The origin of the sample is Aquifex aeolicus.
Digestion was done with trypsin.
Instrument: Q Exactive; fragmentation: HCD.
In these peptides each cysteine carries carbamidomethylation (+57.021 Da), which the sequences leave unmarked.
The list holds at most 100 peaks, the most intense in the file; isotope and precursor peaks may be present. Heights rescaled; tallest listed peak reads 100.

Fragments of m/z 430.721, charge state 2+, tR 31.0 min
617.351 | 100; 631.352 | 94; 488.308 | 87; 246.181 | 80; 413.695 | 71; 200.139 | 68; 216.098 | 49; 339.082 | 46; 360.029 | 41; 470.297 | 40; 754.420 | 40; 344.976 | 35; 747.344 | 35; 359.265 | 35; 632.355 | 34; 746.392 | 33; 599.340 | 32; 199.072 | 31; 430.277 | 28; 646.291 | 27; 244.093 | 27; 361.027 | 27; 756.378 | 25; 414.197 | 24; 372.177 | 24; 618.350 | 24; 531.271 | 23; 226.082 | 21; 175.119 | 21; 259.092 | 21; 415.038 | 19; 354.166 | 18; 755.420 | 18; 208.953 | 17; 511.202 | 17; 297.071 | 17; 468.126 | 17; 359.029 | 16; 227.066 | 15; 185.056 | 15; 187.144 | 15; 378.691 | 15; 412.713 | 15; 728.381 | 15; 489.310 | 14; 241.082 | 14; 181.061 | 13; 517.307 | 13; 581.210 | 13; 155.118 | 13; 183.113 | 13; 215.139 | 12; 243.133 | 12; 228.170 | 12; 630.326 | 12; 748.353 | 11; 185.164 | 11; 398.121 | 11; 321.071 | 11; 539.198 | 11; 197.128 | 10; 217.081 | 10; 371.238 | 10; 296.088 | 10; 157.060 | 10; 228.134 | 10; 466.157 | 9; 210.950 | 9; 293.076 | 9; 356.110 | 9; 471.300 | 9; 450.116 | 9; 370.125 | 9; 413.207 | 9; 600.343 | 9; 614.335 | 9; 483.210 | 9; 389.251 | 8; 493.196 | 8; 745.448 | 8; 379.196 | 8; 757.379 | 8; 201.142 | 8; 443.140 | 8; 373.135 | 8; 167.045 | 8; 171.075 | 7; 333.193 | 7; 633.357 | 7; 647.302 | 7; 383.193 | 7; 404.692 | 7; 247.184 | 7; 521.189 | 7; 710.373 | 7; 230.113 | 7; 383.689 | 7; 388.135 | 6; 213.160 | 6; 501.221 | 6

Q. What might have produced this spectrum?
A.
  NEEELVK, confident, 99%

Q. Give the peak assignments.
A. y2 at 246.181, y3 at 359.265, y4 at 488.308, y5 at 617.351, y6 at 746.392, b2 at 244.093, b3 at 373.135, y2-18 at 228.170, y4-18 at 470.297, y5-18 at 599.340, y6-18 at 728.381, b2-18 at 226.082, b2-17 at 227.066, b3-17 at 356.110, a2 at 216.098, int. EEL-18 at 354.166, int. EEE-18 at 370.125, int. EEL at 372.177, int. EEE at 388.135, int. EEEL at 501.221, y2 13C at 247.184, y4-18 13C at 471.300, y4 13C at 489.310, y5-18 13C at 600.343, y5 13C at 618.350

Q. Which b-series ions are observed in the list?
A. b2 and b3.